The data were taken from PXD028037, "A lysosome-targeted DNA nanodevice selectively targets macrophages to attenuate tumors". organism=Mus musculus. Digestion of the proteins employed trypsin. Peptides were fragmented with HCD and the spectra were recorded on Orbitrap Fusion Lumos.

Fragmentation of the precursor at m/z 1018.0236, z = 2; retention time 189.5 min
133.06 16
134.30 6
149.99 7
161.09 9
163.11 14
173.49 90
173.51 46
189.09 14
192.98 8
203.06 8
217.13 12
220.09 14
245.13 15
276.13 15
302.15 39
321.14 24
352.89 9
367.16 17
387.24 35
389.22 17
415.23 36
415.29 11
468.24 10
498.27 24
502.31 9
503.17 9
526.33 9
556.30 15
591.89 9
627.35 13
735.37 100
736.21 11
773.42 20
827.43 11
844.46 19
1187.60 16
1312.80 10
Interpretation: QFLLAAEAIDDIPFGITSN (99%)
Calculated monoisotopic mass: 2034.0310 Da
Mass error: +0.8 ppm
Matched intensity: 48%
Bond coverage: 10 of 18
Measured neutral mass: 2034.033 Da
Termini: one end was not made by the enzyme
What each peak is: y1 (133.06) | y2 (220.09) | y3 (321.14) | y7 (735.37) | b2 (276.13) | b3 (389.22) | b4 (502.31) | b7 (773.42) | b8 (844.46) | b11 (1187.60) | y2-NH3 (203.06) | b6-NH3 (627.35) | b8-NH3 (827.43) | internal PFG (302.15) | internal IPFG (415.23)